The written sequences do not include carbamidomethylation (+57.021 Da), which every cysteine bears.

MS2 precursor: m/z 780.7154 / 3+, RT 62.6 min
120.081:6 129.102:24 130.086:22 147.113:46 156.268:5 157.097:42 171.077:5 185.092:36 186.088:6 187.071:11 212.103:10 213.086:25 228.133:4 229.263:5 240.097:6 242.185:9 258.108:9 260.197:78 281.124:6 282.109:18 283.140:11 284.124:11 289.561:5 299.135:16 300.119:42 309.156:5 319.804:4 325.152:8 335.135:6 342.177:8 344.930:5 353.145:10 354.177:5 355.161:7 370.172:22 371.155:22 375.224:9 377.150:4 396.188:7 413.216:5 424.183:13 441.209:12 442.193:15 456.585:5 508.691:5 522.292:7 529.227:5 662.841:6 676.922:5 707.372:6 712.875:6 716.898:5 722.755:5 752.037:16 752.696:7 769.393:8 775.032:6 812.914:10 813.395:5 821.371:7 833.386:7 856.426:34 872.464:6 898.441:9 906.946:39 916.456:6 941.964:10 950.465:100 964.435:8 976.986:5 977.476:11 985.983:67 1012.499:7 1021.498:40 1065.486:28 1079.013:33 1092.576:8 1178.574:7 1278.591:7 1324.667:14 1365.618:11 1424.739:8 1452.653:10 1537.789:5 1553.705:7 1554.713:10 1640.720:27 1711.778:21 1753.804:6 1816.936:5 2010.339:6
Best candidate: SPNAASTSSNVTMTRGAANFDIK
Probability: 99%
Modifications: none | Molecular formula: C96H158N30O36S | Monoisotopic mass: 2339.1176 Da | Explained intensity: 61% | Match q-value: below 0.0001 | Order not shown by the fragments: S1-P2, N10-V11, T12-M13, T14-A17, A18-N19
Ion assignments: {"120.081": "Imm-F", "129.102": "y1-H2O+", "130.086": "y1-NH3+", "147.113": "y1+", "157.097": "a2+", "185.092": "b2+", "186.088": "NA internal", "212.103": "PN internal", "242.185": "y2-H2O+", "260.197": "y2+", "281.124": "b3-H2O+", "282.109": "b3-NH3+", "283.140": "PNA internal", "299.135": "b3+", "342.177": "a4+", "353.145": "b4-NH3+", "354.177": "PNAA internal", "370.172": "b4+", "375.224": "y3+", "413.216": "a5+", "424.183": "b5-NH3+", "441.209": "b5+", "522.292": "y4+", "662.841": "y12++", "707.372": "y6+", "769.393": "y14++", "775.032": "prec-NH3+++", "812.914": "y15++", "856.426": "y16++", "898.441": "y17-NH3++", "906.946": "y17++", "950.465": "y18++", "976.986": "y19-H2O++", "977.476": "y19-NH3++", "985.983": "y19++", "1012.499": "y20-H2O++", "1021.498": "y20++", "1092.576": "y10+", "1324.667": "y12+", "1537.789": "y14+"}

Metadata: The protease used was trypsin. Peptides were fragmented with HCD and the spectra were recorded on Orbitrap Exploris 480.